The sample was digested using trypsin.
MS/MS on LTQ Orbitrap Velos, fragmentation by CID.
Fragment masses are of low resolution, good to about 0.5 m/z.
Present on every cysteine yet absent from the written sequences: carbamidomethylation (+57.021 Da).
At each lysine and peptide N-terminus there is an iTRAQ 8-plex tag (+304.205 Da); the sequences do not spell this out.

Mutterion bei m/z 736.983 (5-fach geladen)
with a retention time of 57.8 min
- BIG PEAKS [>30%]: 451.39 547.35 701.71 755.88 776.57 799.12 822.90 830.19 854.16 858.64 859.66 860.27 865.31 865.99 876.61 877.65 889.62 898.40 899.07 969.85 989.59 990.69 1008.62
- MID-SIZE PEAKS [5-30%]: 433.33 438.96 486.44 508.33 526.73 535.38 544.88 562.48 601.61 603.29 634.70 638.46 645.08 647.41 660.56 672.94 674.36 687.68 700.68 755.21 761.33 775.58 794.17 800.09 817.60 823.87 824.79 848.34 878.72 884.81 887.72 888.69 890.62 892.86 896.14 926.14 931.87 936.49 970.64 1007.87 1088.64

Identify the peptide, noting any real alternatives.
QNLDTIVQAIQHIEGTQDRQELEEEQRR (confidence 0.99)

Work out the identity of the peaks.
ion	m/z
b1	433.33
y8^2 or b7^2	544.88
b2	547.35
b3	660.56
y16^3	672.94
y18^3	761.33
b4	775.58
y19^3	799.12
y21^3 or b20^3	865.31
b5	876.61
y14^2	887.72
y22^3	898.40
y24^3	969.85
b6	989.59
b6+i	990.69
y16^2	1008.62
y8 or b7	1088.64

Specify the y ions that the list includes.
y14, y16, y18, y19, y22 and y24.

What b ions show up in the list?
b1, b2, b3, b4, b5 and b6.